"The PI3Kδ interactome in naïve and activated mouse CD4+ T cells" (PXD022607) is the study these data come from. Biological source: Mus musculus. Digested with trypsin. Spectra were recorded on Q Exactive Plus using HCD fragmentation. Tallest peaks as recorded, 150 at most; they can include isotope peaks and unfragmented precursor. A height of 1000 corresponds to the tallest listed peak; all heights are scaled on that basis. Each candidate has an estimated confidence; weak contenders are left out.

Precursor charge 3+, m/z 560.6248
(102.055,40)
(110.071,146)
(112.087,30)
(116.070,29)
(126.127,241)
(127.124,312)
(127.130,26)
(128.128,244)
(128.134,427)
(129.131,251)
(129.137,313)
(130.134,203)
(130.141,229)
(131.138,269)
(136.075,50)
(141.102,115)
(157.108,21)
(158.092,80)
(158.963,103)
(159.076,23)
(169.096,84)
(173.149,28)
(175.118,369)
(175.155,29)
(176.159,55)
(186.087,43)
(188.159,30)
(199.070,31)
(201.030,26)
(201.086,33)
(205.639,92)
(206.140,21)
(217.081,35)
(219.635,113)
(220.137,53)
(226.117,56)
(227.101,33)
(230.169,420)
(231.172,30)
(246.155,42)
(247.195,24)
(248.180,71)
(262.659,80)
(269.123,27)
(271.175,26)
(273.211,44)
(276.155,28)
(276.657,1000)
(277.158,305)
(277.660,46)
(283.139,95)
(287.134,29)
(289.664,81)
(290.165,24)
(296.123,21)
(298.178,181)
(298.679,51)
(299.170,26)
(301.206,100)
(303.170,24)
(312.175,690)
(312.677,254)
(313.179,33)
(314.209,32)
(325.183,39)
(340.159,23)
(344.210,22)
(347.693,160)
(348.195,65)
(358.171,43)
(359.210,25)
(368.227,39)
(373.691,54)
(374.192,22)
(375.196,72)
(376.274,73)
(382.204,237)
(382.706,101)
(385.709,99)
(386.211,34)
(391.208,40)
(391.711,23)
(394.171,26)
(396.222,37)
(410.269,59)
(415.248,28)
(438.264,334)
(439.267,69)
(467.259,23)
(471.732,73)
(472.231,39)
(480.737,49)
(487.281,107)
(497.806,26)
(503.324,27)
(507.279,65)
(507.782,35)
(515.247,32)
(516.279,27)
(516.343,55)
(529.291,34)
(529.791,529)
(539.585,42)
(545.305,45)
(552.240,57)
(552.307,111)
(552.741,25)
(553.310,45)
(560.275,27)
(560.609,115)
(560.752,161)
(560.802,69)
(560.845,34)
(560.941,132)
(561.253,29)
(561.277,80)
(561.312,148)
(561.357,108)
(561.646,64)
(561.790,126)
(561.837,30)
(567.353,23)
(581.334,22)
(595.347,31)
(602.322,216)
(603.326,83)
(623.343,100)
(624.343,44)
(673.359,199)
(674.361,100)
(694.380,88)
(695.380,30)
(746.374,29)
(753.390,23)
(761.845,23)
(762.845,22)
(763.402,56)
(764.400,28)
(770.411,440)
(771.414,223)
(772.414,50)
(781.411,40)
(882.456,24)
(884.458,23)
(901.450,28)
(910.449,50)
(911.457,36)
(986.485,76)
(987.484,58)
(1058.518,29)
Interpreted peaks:
ion	m/z
y1 +R	175.12
y3 +AE	375.20
y5 +GI	545.31
y6 +G	602.32
y7 +A	673.36
y8 +P	770.41
y8(2+)	385.71
y10 +SE	986.49
b1 +[TMT6plex]-A	301.21
b2 +H	438.26
b2(2+)	219.64
b3 +N	552.31
b3(2+)	276.66
b4 +A	623.34
b4(2+)	312.18
b5 +A	694.38
b5(2+)	347.69
b6 +S	781.41
b6(2+)	391.21
b7 +E	910.45
y1-H2O	157.11
y1-NH3	158.09
y2-NH3	287.13
y3-NH3	358.17
b4-H2O(2+)	303.17
b6-H2O	763.40
b6-H2O(2+)	382.20
a1	273.21
a2	410.27
a4	595.35
a7	882.46
int(PA-CO)	141.10
int(AS)	159.08
int(PA)	169.10
int(NA)	186.09
int(SE-H2O)	199.07
int(AE)	201.09
int(SE)	217.08
int(PAG)	226.12
int(EP)	227.10
int(PAGG)	283.14
int(AGGI)	299.17
int(PAGGI)	396.22
int(PAGGIA)	467.26
imm(E)	102.06
imm(H)	110.07
imm(R-NH3)	112.09
whole tag	230.17
reporter ion	126.13
reporter ion	127.12
reporter ion	127.13
reporter ion	128.13
reporter ion	128.13
reporter ion	129.13
reporter ion	129.14
reporter ion	130.13
reporter ion	130.14
reporter ion	131.14
b2(2+) M+1	220.14
whole tag M+1	231.17
b3(2+) M+1	277.16
b3(2+) M+2	277.66
b4(2+) M+1	312.68
b4(2+) M+2	313.18
b5(2+) M+1	348.20
b6-H2O(2+) M+1	382.71
y8(2+) M+1	386.21
b6(2+) M+1	391.71
b2 M+1	439.27
b3 M+1	553.31
y6 M+1	603.33
b4 M+1	624.34
y7 M+1	674.36
b5 M+1	695.38
b6-H2O M+1	764.40
y8 M+1	771.41
y8 M+2	772.41
b7 M+1	911.46
y10 M+1	987.48
Suggested sequence: [TMT6plex]-AHNAASEPAGGIAER
Match probability: 0.99
Modified residues: a TMT 6/10/11-plex tag on the N-terminus
Chemical formula: C67[13C]4H115N22[15N]O24
Matched intensity: 72%
Cleavages seen: 12 of 14
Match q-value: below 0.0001